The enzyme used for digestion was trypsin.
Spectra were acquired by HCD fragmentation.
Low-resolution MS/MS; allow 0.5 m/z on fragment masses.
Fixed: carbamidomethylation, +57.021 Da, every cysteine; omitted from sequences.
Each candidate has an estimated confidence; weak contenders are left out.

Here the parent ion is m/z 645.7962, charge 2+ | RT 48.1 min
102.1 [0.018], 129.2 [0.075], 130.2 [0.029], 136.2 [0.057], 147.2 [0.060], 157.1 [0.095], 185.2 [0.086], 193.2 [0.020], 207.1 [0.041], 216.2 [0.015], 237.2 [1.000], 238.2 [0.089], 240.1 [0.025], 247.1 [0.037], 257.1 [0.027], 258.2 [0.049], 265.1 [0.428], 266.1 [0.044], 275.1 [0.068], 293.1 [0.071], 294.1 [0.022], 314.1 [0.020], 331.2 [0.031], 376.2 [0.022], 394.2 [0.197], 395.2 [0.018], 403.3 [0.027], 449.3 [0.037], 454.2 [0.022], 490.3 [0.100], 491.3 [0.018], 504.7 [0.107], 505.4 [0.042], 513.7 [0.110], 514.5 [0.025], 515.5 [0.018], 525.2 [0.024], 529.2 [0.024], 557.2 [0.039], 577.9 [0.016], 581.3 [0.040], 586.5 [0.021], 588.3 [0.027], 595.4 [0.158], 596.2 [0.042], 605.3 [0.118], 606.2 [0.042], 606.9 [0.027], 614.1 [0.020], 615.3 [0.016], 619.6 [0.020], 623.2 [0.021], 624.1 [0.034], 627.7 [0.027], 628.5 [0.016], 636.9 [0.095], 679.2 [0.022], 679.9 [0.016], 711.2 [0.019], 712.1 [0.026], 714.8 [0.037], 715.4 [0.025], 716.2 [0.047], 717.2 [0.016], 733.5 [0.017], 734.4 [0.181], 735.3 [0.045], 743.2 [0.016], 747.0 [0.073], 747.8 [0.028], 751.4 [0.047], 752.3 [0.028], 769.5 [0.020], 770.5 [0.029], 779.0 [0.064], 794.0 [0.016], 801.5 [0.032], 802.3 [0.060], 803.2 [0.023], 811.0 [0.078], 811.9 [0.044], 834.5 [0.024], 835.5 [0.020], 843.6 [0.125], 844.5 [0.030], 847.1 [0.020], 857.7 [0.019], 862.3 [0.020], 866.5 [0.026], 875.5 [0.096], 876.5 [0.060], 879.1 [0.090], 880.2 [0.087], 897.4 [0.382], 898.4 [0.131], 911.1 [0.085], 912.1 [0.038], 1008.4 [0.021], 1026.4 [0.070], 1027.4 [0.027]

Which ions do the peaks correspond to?
136.2 -> Imm-Y | 147.2 -> y1 | 237.2 -> a2 | 247.1 -> b2-H2O | 257.1 -> y2-H2O | 258.2 -> y2-NH3 | 265.1 -> b2 | 275.1 -> y2 | 376.2 -> b3-H2O | 394.2 -> b3 | 395.2 -> b3 iso1 | 403.3 -> y3 | 490.3 -> y4 | 491.3 -> y4 iso1 | 504.7 -> y8-H2O^2 | 513.7 -> y8^2 | 529.2 -> a4 | 557.2 -> b4 | 588.3 -> y5-NH3 | 595.4 -> y9^2 | 605.3 -> y5 | 606.2 -> y5 iso1 | 636.9 -> precursor-H2O^2 | 734.4 -> y6 | 735.3 -> y6 iso1 | 897.4 -> y7 | 898.4 -> y7 iso1 | 1008.4 -> y8-H2O | 1026.4 -> y8 | 1027.4 -> y8 iso1

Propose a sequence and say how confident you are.
TYEYEDSKQK
ID confidence: 99%

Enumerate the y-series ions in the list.
y1, y2, y3, y4, y5, y6, y7, y8 and y9.